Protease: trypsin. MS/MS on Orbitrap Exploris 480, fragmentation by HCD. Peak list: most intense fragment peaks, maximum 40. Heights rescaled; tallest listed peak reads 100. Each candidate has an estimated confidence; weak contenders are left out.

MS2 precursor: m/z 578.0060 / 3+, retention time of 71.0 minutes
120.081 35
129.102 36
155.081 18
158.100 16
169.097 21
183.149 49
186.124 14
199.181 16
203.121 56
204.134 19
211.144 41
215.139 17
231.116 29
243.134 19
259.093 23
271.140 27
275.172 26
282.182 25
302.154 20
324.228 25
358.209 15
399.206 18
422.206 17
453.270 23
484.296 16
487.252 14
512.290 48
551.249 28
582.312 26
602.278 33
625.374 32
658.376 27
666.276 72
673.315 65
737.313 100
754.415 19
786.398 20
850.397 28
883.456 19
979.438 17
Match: GVNVPGVPIQLPAITEK (60%); or another sequence or form (40%)
Observed mass: 1730.996 Da
Explained peaks: 129.10 = a2 | 271.14 = b3 | 658.38 = y6
Likely interfering peptide: MVAPIIEELADEM[+15.9949]AGK (3+), giving 204.13 = y2 | 231.12 = b2 | 275.17 = y3 | 302.15 = b3 | 399.21 = b4 | 422.21 = y4 | 512.29 = b5 | 551.25 = y5 | 625.37 = b6 | 666.28 = y6 | 737.31 = y7 | 754.42 = b7 | 850.40 = y8 | 883.46 = b8 | 979.44 = y9